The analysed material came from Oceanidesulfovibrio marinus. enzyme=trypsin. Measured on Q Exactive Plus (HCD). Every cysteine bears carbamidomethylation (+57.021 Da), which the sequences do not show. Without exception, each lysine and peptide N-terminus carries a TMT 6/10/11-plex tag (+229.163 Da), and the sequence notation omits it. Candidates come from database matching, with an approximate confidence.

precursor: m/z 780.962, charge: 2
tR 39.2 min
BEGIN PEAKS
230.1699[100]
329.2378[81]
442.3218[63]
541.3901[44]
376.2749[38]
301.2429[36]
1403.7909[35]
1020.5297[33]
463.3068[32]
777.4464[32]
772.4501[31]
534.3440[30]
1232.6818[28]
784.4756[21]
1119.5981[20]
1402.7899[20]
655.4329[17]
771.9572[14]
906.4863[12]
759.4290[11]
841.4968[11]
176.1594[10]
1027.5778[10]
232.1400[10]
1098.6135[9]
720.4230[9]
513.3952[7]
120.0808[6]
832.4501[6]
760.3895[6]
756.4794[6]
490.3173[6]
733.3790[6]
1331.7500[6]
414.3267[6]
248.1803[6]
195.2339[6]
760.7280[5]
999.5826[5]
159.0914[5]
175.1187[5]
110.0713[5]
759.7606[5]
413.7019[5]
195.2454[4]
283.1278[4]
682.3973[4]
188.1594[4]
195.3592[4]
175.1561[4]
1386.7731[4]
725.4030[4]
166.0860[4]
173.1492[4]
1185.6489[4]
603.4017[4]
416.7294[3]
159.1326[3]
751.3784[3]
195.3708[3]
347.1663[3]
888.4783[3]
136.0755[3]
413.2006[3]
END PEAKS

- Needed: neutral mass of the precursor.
  Subtract 1.00728 from the m/z and multiply the result by 2: 1559.909 Da.

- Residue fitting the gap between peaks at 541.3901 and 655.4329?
  The peaks are 114.0428 apart, matching asparagine (N) with residue mass 114.0429.

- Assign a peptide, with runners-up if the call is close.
  VLVNEGWASK
Reliability: 99%
Next best: n/a

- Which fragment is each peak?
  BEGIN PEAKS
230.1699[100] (intact tag)
329.2378[81] (b1)
442.3218[63] (b2)
541.3901[44] (b3)
376.2749[38] (y1)
301.2429[36] (a1)
1403.7909[35] (?)
1020.5297[33] (y7)
463.3068[32] (y2)
777.4464[32] (y5)
772.4501[31] (p-17^2)
534.3440[30] (y3)
1232.6818[28] (y9)
784.4756[21] (b5)
1119.5981[20] (y8)
1402.7899[20] (?)
655.4329[17] (b4)
771.9572[14] (p-18^2)
906.4863[12] (y6)
759.4290[11] (y5-18)
841.4968[11] (b6)
176.1594[10] (?)
1027.5778[10] (b7)
232.1400[10] (?)
1098.6135[9] (b8)
720.4230[9] (y4)
513.3952[7] (a3)
120.0808[6] (?)
832.4501[6] (?)
760.3895[6] (?)
756.4794[6] (a5)
490.3173[6] (?)
733.3790[6] (?)
1331.7500[6] (?)
414.3267[6] (a2)
248.1803[6] (?)
195.2339[6] (?)
760.7280[5] (?)
999.5826[5] (a7)
159.0914[5] (imm(W))
175.1187[5] (?)
110.0713[5] (?)
759.7606[5] (?)
413.7019[5] (?)
195.2454[4] (?)
283.1278[4] (?)
682.3973[4] (?)
188.1594[4] (?)
195.3592[4] (?)
175.1561[4] (?)
1386.7731[4] (?)
725.4030[4] (?)
166.0860[4] (?)
173.1492[4] (?)
1185.6489[4] (b9)
603.4017[4] (?)
416.7294[3] (?)
159.1326[3] (?)
751.3784[3] (?)
195.3708[3] (?)
347.1663[3] (?)
888.4783[3] (y6-18)
136.0755[3] (?)
413.2006[3] (?)
END PEAKS

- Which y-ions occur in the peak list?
  y1, y2, y3, y4, y5, y6, y7, y8 and y9.